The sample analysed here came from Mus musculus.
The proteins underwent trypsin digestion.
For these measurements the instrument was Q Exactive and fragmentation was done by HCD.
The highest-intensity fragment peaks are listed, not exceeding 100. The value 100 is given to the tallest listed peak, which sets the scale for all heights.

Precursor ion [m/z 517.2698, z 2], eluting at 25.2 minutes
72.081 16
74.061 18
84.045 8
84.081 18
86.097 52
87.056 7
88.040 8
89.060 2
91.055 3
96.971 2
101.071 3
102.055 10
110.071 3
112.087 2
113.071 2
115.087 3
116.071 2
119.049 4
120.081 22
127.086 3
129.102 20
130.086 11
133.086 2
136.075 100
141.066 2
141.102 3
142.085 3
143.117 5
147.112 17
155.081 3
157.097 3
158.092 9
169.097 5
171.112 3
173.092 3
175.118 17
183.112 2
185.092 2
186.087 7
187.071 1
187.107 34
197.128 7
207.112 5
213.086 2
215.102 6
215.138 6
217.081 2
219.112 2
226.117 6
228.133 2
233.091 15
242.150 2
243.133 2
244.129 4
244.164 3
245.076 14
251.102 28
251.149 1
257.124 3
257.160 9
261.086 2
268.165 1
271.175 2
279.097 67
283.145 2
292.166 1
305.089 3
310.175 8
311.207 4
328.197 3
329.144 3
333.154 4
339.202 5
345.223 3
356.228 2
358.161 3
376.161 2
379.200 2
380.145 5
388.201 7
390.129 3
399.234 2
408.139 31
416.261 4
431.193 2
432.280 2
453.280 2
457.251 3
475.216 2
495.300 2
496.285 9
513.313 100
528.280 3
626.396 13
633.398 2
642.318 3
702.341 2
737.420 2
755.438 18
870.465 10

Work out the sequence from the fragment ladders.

Precursor m/z = 517.2698, charge = 2+, neutral mass = 1032.525 Da.

The y series is read from the C-terminus and starts from water plus a proton (19.018):
y1 175.118: +156.100 = R
y3 345.223: +170.105 = perhaps A + V, or G + L/I (order unknown)
y4 416.261: +71.038 = A
y5 513.313: +97.052 = P
y6 626.396: +113.083 = L/I
y7 755.438: +129.042 = E
y8 870.465: +115.027 = D
From: last y ion; to: whole peptide (MH+); difference: 163.07 = Y

The b series goes from the N-terminus, and its starting value is a proton (1.007):
b2 279.097: +278.090 = perhaps D + Y, or F + M, or M + M(+15.99) (order unknown)
b3 408.139: +129.042 = E

So far the sequence reads YDELPA[170.105]R, with masses in place of the unread parts. Read L as L or I.

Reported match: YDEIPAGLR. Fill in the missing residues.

170.105 = GL (calculated 170.106)
The whole peptide comes to 1032.524 Da, against 1032.525 measured.

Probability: 99%
Interpreted peaks: 136.075 = immonium Y, 513.313 = y5, 279.097 = b2, 86.097 = immonium L/I, 408.139 = b3, 251.102 = a2, 755.438 = y7, 175.118 = y1, 245.076 = internal-DE, 626.396 = y6, 102.055 = immonium E, 870.465 = y8, 496.285 = y5-NH3, 257.160 = y5++, 158.092 = y1-NH3, 88.040 = immonium D, 84.045 = immonium E-H2O, 226.117 = internal-PAG, 215.138 = internal-EI-CO, 169.097 = internal-PA, 339.202 = internal-IPAG, 380.145 = a3, 143.117 = internal-GL-CO, 416.261 = y4, 358.161 = internal-DEI, 328.197 = y3-NH3, 345.223 = y3, 390.129 = b3-H2O, 171.112 = internal-GL, 141.102 = internal-PA-CO, 399.234 = y4-NH3, 112.087 = immonium R-NH3, 261.086 = b2-H2O, 271.175 = y2-NH3, 217.081 = internal-DE-CO, 242.150 = internal-AGL, 243.133 = internal-EI